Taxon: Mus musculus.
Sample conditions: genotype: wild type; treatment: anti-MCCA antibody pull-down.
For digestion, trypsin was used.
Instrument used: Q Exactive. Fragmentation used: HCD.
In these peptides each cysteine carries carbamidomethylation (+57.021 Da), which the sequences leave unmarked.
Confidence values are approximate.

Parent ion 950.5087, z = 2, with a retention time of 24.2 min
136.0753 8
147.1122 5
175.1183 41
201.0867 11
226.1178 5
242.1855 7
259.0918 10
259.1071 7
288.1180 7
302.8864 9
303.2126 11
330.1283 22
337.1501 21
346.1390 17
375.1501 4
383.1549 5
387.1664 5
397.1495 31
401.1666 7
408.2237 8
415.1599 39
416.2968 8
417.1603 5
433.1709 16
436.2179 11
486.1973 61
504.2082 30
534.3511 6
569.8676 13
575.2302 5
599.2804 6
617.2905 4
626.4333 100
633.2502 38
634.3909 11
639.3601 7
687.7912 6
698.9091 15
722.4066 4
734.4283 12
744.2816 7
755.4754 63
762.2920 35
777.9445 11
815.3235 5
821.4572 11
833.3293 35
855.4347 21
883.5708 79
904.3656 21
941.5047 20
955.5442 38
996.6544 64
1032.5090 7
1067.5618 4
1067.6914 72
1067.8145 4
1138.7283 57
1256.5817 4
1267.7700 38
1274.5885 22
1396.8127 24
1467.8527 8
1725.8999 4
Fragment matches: y1 175.12 | y2 303.21 | y3 416.30 | y5 626.43 | y6 755.48 | y7 883.57 | y8 996.65 | y9 1067.69 | y9++ 534.35 | y10 1138.73 | y10++ 569.87 | y11 1267.77 | y11++ 634.39 | y12 1396.81 | y12++ 698.91 | y13 1467.85 | y13++ 734.43 | y14++ 777.94 | y15++ 821.46 | b2 259.11 | b3 346.14 | b4 433.17 | b5 504.21 | b6 633.25 | b7 762.29 | b8 833.33 | b9 904.37 | b12 1274.59 | b16 1725.90 | b4-H2O 415.16 | b5-H2O 486.20 | b7-H2O 744.28 | b8-H2O 815.32 | b12-H2O 1256.58 | prec-H2O++ 941.50 | int. AE 201.09 | int. LK 242.19 | int. EE 259.09 | int. SAE 288.12 | int. AEE 330.13 | int. SSAE 375.15 | int. AEEA 401.17 | int. SAEE 417.16
Top candidate: [Gln->pyro-Glu]-QFSSAEEAALKEPIIKR [99%]
Mods: cyclisation to pyroglutamate on the N-terminus; Elemental formula: C85H138N22O27; Calculated mass: 1899.0102 Da; Share of listed intensity explained: 83%; Bond coverage: 14 of 16; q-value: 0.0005; Taxon: Mus musculus; Residues whose order the peaks leave open: Q1-F2, P13-I14